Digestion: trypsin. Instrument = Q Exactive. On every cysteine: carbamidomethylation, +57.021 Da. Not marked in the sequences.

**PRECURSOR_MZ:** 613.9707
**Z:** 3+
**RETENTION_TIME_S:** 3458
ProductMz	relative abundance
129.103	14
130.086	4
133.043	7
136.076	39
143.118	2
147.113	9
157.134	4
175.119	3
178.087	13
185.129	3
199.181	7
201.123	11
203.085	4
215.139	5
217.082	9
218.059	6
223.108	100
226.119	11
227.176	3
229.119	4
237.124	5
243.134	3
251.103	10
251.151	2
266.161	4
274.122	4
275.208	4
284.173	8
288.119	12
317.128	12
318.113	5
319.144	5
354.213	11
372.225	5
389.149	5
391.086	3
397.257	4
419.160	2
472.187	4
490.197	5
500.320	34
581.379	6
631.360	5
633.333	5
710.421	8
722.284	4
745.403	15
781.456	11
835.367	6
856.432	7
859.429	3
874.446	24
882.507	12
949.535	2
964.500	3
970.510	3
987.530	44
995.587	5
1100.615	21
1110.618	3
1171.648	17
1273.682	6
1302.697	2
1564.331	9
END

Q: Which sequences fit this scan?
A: SYCGVYDLTAEAIIHK [0.99]

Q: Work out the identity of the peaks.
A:
ion	m/z
y1	147.113
y2	284.173
y3	397.257
y5	581.379
y6	710.421
y7	781.456
y8	882.507
y9	995.587
y10	1110.618
y11	1273.682
b2	251.103
y1-H2O	129.103
y1-NH3	130.086
y2-H2O	266.161
a2	223.108
int(CGV)	317.128
Imm-C(cam)	133.043
Imm-Y	136.076